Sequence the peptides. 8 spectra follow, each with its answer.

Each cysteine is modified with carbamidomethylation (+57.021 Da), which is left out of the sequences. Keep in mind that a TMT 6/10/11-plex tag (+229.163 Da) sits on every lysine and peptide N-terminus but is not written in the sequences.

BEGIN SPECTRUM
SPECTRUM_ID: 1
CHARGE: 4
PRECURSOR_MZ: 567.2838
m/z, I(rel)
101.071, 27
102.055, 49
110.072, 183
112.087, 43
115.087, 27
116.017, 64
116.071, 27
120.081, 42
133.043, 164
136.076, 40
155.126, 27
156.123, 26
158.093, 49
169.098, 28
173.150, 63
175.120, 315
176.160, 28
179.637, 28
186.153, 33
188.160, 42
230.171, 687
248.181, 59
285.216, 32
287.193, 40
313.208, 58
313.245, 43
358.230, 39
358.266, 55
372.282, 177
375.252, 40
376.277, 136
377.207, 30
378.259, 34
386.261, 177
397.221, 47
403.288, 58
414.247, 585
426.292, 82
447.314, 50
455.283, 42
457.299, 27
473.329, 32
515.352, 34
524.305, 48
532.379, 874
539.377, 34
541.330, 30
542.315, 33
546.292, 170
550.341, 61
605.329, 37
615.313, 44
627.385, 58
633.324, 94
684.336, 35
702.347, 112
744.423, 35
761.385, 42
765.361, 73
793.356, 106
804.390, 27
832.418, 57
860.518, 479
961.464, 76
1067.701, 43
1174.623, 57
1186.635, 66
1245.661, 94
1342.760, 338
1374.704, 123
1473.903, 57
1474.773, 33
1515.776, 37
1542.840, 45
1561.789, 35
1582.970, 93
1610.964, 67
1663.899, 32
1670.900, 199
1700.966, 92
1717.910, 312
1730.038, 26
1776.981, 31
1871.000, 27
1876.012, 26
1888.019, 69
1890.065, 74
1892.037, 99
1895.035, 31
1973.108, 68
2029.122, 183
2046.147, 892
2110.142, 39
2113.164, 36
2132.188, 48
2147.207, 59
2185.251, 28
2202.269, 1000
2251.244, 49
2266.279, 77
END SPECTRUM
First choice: GVCSCVEAGKACDPAAR
Estimated confidence: 0.99
Close rivals: none close
Modifications: only the fixed ones; Molecular formula: C86[13C]8H158N26[15N]2O30S3; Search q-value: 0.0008; Species: Homo sapiens; Residues the ladder does not order: G9-D13, P14-A16
Fragment assignments:
- cleaved tag, 230.17
- y4, 414.25
- y1, 175.12
- b2, 386.26
- b3, 546.29
- Imm-C(cam), 133.04
- y11, 1374.70
- b5, 793.36
- y10, 1245.66
- b4, 633.32
- a5, 765.36
- y9, 1174.62
- a2, 358.27
- Imm-E, 102.06
- y1-NH3, 158.09
- y4-NH3, 397.22
- b4-H2O, 615.31
- Imm-R-NH3, 112.09
- b1, 287.19
- a4, 605.33

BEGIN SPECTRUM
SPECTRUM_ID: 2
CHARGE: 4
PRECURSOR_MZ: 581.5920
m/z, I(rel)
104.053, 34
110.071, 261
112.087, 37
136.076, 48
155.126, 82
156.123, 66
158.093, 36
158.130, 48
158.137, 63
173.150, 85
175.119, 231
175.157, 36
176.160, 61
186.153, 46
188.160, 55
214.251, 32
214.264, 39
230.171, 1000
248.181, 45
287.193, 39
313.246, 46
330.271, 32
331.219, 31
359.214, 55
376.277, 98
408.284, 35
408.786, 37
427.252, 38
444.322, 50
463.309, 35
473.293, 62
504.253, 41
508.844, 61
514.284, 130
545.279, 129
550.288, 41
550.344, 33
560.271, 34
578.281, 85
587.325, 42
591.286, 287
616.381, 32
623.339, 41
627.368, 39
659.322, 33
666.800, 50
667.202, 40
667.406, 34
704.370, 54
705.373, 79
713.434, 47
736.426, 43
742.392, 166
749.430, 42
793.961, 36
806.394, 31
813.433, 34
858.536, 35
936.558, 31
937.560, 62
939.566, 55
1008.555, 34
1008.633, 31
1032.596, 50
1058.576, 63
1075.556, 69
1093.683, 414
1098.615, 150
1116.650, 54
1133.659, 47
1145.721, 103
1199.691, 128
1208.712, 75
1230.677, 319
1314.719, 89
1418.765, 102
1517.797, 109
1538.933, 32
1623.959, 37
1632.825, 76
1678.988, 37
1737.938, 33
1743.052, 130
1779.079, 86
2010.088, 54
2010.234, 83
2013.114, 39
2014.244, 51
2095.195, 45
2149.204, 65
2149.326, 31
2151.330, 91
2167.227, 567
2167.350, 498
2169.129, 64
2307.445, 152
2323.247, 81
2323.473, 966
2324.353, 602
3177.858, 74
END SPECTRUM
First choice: EADNVKDKLCSK
Estimated confidence: 0.90
Close rivals: none close
Modifications: only the fixed ones; Molecular formula: C89[13C]16H179N21[15N]4O30S; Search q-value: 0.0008; Species: Homo sapiens; Residues the ladder does not order: A2-D3, V5-K6
Fragment assignments:
- cleaved tag, 230.17
- y5, 1093.68
- b7, 1230.68
- b6-NH3, 1098.62
- b3, 545.28
- y1, 376.28
- y9, 1779.08
- y6, 1208.71
- b1, 359.21
- y4, 736.43
- y3, 623.34
- y2, 463.31
- b4, 659.32
- a1, 331.22

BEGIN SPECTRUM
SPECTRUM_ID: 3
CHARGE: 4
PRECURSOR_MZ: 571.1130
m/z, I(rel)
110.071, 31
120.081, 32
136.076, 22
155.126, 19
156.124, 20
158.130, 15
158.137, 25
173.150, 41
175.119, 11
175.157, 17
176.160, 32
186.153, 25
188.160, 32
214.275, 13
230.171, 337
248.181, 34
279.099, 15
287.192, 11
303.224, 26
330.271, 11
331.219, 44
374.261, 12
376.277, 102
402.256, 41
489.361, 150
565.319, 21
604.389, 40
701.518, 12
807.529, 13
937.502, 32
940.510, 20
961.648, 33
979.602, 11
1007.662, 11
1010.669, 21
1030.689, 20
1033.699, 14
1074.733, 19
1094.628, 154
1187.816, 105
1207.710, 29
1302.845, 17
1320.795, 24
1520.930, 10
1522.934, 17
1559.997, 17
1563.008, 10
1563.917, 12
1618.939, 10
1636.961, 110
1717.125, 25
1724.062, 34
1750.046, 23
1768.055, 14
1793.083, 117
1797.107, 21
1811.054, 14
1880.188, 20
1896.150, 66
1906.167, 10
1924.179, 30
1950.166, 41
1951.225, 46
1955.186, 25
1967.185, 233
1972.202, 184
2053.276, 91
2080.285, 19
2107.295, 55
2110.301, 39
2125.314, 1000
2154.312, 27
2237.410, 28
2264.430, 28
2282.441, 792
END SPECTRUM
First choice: TAYGKDLIKDLK
Estimated confidence: 0.99
Close rivals: none close
Modifications: only the fixed ones; Molecular formula: C94[13C]16H185N19[15N]4O27; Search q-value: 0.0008; Species: Homo sapiens; Residues the ladder does not order: G4-K5
Fragment assignments:
- cleaved tag, 230.17
- b6, 1094.63
- y2, 489.36
- b10, 1793.08
- y6, 1187.82
- y1, 376.28
- y11, 1951.23
- b1, 331.22
- b2, 402.26
- y3, 604.39
- y4, 961.65
- b7, 1207.71
- a1, 303.22
- y9, 1717.13
- b8, 1320.80
- Imm-Y, 136.08
- b3, 565.32
- y10, 1880.19
- y5, 1074.73
- y7, 1302.85
- a2, 374.26
- b5, 979.60
- b11, 1906.17

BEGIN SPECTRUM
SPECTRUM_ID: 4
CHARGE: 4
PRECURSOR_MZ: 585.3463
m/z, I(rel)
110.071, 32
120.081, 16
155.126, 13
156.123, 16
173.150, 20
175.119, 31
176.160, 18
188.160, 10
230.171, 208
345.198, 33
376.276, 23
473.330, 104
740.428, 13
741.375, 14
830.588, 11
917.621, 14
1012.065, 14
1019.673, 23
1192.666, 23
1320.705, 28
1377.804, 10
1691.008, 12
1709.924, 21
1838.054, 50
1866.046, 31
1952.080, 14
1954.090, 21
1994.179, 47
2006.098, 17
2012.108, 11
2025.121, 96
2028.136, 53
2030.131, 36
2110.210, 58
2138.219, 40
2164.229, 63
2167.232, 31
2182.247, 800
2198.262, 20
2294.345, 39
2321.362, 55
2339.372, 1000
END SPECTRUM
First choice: DSAKTTEETSKPK
Estimated confidence: 0.90
Close rivals: none close
Modifications: only the fixed ones; Molecular formula: C90[13C]16H180N20[15N]4O33; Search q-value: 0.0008; Species: Homo sapiens; Residues the ladder does not order: S2-T5, T6-E8
Fragment assignments:
- cleaved tag, 230.17
- y2, 473.33
- a11, 1838.05
- y12, 1994.18
- b1, 345.20
- b11, 1866.05
- b8, 1320.71
- y1, 376.28
- y4, 917.62
- y3, 830.59
- y8, 1377.80

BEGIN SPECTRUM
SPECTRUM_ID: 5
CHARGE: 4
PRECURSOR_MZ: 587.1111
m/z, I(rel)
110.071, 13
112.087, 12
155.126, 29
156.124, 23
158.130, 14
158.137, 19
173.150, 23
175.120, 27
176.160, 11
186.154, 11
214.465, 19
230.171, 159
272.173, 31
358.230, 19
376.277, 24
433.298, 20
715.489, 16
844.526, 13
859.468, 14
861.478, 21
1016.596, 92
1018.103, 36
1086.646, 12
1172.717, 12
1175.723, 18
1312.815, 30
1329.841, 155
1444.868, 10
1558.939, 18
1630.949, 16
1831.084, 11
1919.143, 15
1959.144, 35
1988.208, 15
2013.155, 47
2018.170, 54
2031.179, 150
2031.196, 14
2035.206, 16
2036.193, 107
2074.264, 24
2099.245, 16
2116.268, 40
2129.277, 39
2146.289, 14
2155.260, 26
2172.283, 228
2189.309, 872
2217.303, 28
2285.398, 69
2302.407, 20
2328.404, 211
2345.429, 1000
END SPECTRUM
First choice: QKWDQKSQKPR
Estimated confidence: 0.90
Close rivals: none close
Modifications: only the fixed ones; Molecular formula: C94[13C]16H181N25[15N]4O26; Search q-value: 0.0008; Species: Homo sapiens; Residues the ladder does not order: Q5-K6, S7-K9
Fragment assignments:
- prec, 2345.43
- cleaved tag, 230.17
- y7, 1329.84
- b4, 1016.60
- y2, 272.17
- y7-NH3, 1312.82
- y1, 175.12
- b9, 2074.26
- b1, 358.23
- b2, 715.49
- y9, 1630.95
- y10, 1988.21
- y5, 844.53
- Imm-R-NH3, 112.09
- y8, 1444.87

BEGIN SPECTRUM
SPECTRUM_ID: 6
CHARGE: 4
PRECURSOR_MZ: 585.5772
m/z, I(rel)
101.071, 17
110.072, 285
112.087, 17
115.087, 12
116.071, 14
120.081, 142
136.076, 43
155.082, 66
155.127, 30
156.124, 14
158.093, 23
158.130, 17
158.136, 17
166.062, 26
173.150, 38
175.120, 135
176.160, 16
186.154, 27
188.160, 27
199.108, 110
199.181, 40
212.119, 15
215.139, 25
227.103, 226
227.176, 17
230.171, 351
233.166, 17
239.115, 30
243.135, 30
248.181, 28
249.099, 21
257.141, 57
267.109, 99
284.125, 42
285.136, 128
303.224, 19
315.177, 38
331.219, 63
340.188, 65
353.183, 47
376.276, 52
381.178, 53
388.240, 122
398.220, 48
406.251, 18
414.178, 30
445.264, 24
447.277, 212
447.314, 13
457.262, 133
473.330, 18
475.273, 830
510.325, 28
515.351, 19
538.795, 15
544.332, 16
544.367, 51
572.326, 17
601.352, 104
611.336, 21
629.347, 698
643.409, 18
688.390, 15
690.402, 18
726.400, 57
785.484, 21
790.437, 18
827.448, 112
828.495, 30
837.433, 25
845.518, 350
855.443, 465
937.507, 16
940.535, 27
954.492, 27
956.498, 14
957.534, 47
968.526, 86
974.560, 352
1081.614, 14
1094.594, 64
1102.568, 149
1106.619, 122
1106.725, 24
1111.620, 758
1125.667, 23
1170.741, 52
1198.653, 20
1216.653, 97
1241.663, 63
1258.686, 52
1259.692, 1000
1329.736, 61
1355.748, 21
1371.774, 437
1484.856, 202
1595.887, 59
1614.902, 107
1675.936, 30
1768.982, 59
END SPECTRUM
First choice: TGSPGPELLFHEGQQKR
Estimated confidence: 0.99
Close rivals: none close
Modifications: only the fixed ones; Molecular formula: C98[13C]8H169N27[15N]2O30; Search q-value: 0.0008; Species: Homo sapiens; Residues the ladder does not order: G13-K16
Fragment assignments:
- b3, 475.27
- y7, 1111.62
- b5, 629.35
- b7, 855.44
- y9, 1371.77
- y6, 974.56
- cleaved tag, 230.17
- y5, 845.52
- Imm-H, 110.07
- internal PE, 227.10
- a3, 447.28
- y10, 1484.86
- Imm-F, 120.08
- y1, 175.12
- b3-H2O, 457.26
- internal FH, 285.14
- b2, 388.24
- a7, 827.45
- internal PE-CO, 199.11
- a5, 601.35
- internal HE, 267.11
- b8, 968.53
- internal PG, 155.08
- internal PEL, 340.19
- y7-NH3, 1094.59
- b1, 331.22
- y8-NH3, 1241.66
- y11-H2O, 1595.89
- b6, 726.40
- internal FH-CO, 257.14
- internal PGPE, 381.18
- y8, 1258.69
- internal LFH, 398.22
- y6-NH3, 957.53
- internal GPE, 284.13
- internal LL-CO, 199.18
- internal EL, 243.14
- internal FHE, 414.18
- y5-NH3, 828.50
- internal HE-CO, 239.12
- a8, 940.54
- b7-H2O, 837.43
- internal EL-CO, 215.14
- y1-NH3, 158.09
- b5-H2O, 611.34
- internal HE-H2O, 249.10
- y2-NH3, 515.35
- a1, 303.22
- y3-NH3, 643.41
- Imm-R-NH3, 112.09
- Imm-Q, 101.07
- internal LL, 227.18
- b4, 572.33
- a4, 544.33
- b9, 1081.61

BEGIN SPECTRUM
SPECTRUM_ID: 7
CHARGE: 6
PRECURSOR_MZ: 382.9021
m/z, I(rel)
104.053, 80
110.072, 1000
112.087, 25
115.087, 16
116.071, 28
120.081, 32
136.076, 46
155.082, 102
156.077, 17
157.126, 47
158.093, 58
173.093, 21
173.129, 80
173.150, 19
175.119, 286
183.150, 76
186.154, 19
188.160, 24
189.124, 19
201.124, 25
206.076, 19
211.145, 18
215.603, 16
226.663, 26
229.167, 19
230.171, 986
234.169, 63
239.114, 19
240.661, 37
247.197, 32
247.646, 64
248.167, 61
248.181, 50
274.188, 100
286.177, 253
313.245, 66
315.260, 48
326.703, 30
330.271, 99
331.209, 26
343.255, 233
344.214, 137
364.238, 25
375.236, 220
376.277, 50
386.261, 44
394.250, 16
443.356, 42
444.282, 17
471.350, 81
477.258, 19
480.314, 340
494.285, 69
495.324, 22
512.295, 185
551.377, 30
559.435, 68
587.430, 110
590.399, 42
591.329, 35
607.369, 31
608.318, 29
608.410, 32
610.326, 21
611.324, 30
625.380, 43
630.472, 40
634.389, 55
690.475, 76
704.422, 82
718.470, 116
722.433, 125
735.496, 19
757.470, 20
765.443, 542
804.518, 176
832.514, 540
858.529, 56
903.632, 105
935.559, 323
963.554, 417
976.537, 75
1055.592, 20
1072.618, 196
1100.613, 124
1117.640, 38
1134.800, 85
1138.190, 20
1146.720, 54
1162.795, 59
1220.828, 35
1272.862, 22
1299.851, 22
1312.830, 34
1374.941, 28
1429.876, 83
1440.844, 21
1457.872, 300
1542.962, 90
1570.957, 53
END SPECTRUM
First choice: KMNMHKIPLHTVR
Estimated confidence: 0.99
Close rivals: none close
Modifications: only the fixed ones; Molecular formula: C94[13C]12H181N26[15N]3O22S2; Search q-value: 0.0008; Species: Homo sapiens; Residues the ladder does not order: none
Fragment assignments:
- Imm-H, 110.07
- cleaved tag, 230.17
- b3, 832.51
- b4, 963.55
- a4, 935.56
- b6, 1457.87
- y1, 175.12
- y3, 375.24
- a5, 1072.62
- y4, 512.30
- a3, 804.52
- y6, 722.43
- b5, 1100.61
- b2, 718.47
- b1, 587.43
- y2, 274.19
- a7, 1542.96
- a6, 1429.88
- y6-H2O, 704.42
- internal KI, 471.35
- Imm-M, 104.05
- internal TV-CO, 173.13
- internal IP-CO, 183.15
- a2, 690.48
- y4-H2O, 494.29
- a1, 559.44
- y4-H2O²⁺, 247.65
- y1-NH3, 158.09
- b7, 1570.96
- y5, 625.38
- internal KI-CO, 443.36
- internal HKI, 608.41
- y5-H2O, 607.37
- Imm-R-NH3, 112.09
- internal TV, 201.12
- internal HK, 495.32
- b6-NH3, 1440.84
- internal HT, 239.11
- internal IP, 211.15

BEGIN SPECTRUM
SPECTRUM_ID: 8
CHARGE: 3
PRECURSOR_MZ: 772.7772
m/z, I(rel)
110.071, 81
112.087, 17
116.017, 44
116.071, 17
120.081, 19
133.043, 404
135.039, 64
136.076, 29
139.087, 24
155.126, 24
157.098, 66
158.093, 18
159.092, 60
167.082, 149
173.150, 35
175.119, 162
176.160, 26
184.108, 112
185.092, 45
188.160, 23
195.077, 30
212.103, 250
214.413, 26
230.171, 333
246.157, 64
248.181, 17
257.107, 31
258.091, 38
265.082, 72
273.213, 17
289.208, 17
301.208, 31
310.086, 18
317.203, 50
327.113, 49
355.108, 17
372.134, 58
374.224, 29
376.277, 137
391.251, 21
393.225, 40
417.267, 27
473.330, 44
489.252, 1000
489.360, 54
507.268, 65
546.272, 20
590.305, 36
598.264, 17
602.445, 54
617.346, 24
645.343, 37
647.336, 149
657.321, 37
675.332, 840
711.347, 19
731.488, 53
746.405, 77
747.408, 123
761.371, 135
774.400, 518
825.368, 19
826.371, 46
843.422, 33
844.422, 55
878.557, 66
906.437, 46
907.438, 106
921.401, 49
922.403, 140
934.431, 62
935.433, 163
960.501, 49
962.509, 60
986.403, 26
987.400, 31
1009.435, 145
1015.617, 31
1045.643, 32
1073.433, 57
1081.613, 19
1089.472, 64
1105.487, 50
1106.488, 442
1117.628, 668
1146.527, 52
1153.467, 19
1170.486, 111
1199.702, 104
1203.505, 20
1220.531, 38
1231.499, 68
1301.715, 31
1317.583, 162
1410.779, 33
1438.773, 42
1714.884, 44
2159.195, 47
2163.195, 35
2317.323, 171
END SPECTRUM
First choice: AGSEKADPSHFELLK
Estimated confidence: 0.99
Close rivals: none close
Modifications: only the fixed ones; Molecular formula: C96[13C]12H173N22[15N]3O30; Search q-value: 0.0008; Species: Homo sapiens; Residues the ladder does not order: G2-D7, P8-S9
Fragment assignments:
- b7, 1117.63
- cleaved tag, 230.17
- y1, 376.28
- y8, 1199.70
- Imm-H, 110.07
- y5, 878.56
- b14-NH3²⁺, 962.51
- y2, 489.36
- y3, 602.45
- y4, 731.49
- b12, 1714.88
- b10, 1438.77
- a10, 1410.78
- y6, 1015.62
- b1, 301.21
- b9, 1301.72
- a3, 417.27
- Imm-F, 120.08
- a1, 273.21

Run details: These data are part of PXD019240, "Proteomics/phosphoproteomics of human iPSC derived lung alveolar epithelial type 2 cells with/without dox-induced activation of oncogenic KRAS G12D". The biological material was derived from Homo sapiens. Human iPSC-derived alveolar epithelial type 2 cells (iAEC2s) engineered with a doxycycline-inducible oncogenic KRAS G12D cassette were used to model the earliest events of lung adenocarcinoma initiation. Dox-exposed and vehicle-exposed cells were compared by TMT-labelled deep proteomics and phosphoproteomics; all eight samples were pooled in one TMT set, so every run holds both conditions. The proteins were cleaved with trypsin. The peptides were measured on Q Exactive HF-X. Where isotope peaks gave a fragment's charge, it was converted to its singly charged m/z.